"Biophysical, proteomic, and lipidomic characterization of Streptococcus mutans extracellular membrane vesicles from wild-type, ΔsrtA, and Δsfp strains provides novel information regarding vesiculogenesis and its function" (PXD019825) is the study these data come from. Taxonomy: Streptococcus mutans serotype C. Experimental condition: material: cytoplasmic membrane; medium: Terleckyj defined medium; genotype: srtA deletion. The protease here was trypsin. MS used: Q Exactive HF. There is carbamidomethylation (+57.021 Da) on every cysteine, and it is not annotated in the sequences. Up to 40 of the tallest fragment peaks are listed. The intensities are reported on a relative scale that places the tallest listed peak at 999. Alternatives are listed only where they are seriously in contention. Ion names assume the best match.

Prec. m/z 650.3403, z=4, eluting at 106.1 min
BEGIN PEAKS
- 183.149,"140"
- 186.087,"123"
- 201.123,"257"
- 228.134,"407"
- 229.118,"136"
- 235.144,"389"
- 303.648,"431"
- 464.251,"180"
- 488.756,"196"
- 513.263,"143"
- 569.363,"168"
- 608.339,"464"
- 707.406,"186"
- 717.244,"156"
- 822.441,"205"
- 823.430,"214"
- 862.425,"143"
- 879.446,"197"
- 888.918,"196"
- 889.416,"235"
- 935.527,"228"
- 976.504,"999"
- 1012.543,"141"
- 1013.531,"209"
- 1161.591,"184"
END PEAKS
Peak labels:
- y4, 464.251
- y8, 879.446
- y9 +P, 976.504
- y9++, 488.756
- y11 +NA, 1161.591
- b8, 862.425
- a2, 235.144
- internal-PTADK, 513.263
Best match: YVGLNLSDYVSIINAPTADKPYGK
Estimated confidence: 60%
Observed mass: 2597.332 Da